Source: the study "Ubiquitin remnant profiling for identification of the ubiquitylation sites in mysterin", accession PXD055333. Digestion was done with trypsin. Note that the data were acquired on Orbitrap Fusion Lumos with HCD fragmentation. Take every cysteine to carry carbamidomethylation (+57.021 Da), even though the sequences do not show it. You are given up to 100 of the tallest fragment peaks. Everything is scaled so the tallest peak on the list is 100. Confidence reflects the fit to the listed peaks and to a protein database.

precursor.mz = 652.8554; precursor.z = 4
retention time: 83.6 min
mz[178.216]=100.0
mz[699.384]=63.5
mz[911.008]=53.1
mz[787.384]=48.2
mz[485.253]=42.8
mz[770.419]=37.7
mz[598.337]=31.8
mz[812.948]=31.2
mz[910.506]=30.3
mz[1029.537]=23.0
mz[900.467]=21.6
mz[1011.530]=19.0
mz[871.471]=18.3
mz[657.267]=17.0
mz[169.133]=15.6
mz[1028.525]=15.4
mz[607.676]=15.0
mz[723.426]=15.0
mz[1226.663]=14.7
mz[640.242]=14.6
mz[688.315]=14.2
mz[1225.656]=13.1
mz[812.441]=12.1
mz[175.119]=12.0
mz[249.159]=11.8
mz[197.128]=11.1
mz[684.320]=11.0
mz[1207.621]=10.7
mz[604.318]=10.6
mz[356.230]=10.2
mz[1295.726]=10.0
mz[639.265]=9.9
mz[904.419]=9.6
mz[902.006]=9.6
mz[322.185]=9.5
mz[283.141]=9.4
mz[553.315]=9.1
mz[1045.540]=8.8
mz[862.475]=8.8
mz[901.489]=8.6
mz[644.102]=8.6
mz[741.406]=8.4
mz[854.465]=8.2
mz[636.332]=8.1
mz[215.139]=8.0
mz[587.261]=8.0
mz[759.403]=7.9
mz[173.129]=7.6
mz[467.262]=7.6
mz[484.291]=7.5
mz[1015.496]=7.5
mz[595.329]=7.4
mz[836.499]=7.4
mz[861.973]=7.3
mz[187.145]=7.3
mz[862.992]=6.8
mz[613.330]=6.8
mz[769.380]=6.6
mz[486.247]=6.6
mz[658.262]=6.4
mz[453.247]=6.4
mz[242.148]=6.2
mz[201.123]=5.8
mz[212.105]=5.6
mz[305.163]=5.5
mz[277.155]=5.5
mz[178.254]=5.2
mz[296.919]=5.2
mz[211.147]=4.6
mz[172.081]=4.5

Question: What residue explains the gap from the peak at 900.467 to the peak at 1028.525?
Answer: The residue matching the gap of 128.058 is glutamine (Q), residue mass 128.059.

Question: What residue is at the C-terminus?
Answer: That is arginine (R).

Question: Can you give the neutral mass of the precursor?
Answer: Computed: 2607.392 Da. Method: (m/z − 1.00728) × 4.

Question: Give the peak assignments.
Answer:
ion	m/z
y1 +R	175.119
y2 +F	322.185
y3 +Y	485.253
y4 +L	598.337
y5 +T	699.384
y6 +A	770.419
y7 +T	871.471
y9 +GT	1029.537
y11 +PV	1225.656
y11 2+	613.330
b2 +SL	201.123
b6	688.315
b7 +V	787.384
b8 +L	900.467
b9 +Q	1028.525
y2-NH3	305.163
y9-H2O	1011.530
y11-H2O 2+	604.318
b7-H2O	769.380
a2	173.129
internal PV-CO	169.133
internal TL-CO	187.145
internal PV	197.128
internal TL	215.139
internal LQ	242.148
internal LY-CO	249.159
internal LY	277.155
internal K(gg)L	356.230
internal LQK(gg)	484.291
y11 iso1	1226.663

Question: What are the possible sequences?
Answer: SLKDEDVLQK(gg)LPVGTTATLYFR
Conf.: 0.99

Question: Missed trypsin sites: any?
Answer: The missed-cleavage count is 1, with no cut after K3.